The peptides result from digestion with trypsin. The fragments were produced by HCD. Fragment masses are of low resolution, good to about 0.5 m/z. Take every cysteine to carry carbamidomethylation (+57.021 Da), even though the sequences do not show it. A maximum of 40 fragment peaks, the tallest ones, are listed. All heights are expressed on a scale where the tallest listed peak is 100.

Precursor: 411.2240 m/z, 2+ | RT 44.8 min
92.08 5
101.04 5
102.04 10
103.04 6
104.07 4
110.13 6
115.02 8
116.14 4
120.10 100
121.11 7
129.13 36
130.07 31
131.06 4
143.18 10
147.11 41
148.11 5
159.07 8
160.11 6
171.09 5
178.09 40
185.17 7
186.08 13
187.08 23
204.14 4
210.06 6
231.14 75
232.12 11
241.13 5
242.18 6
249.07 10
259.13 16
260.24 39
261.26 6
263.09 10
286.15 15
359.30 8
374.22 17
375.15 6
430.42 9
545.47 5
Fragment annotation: 102.04: a1, 120.10: immonium F, 129.13: y1-H2O, 147.11: y1, 242.18: y2-H2O, 249.07: a2, 259.13: b2-H2O, 260.24: y2, 359.30: y3, 374.22: b3-H2O, 375.15: b3-H2O iso1, 430.42: y4, 545.47: y5
Sequence: EFDAVLK (high, 99%)
Modifications: none | Elemental formula: C38H60N8O12 | Precursor error: +0.5 ppm | Measured neutral mass: 820.433 Da | Residues whose order the peaks leave open: E1-F2